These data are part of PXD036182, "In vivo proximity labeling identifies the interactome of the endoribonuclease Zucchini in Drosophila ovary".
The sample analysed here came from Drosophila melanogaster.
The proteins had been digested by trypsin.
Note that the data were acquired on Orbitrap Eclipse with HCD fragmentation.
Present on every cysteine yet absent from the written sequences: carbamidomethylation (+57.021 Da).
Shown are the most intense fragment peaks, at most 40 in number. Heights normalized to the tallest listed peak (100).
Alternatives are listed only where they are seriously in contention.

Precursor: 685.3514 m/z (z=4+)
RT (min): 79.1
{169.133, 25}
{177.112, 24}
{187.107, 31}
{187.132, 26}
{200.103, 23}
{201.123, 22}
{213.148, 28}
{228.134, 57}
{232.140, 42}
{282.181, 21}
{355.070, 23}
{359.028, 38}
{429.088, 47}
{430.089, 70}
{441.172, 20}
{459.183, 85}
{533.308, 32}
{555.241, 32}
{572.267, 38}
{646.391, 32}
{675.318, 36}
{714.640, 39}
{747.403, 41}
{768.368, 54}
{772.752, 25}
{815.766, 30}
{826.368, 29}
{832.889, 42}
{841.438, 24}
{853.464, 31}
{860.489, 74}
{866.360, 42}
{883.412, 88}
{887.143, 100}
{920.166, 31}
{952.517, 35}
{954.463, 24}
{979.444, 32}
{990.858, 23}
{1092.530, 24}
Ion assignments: y6+ at 866.360 | y7+ +L at 979.444 | y8+ +L at 1092.530 | y10++ +EQ at 675.318 | y12++ +SV at 768.368 | y13++ +E at 832.889 | y14++ +T at 883.412 | b7+ at 747.403 | b8+ +I at 860.489 | a2+ at 187.107
Best hit: DVLKAGYIITESVEQLLCQKCDR
P(correct): 90%
Mods: only the fixed ones
Calculated mass: 2737.3779 Da
Precursor error: -0.5 ppm
Bond coverage: 9 of 22
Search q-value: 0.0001
Species: Drosophila melanogaster
Measured neutral mass: 2737.376 Da
Order not shown by the fragments: D1-Y7, S12-V13, E14-Q15, C18-R23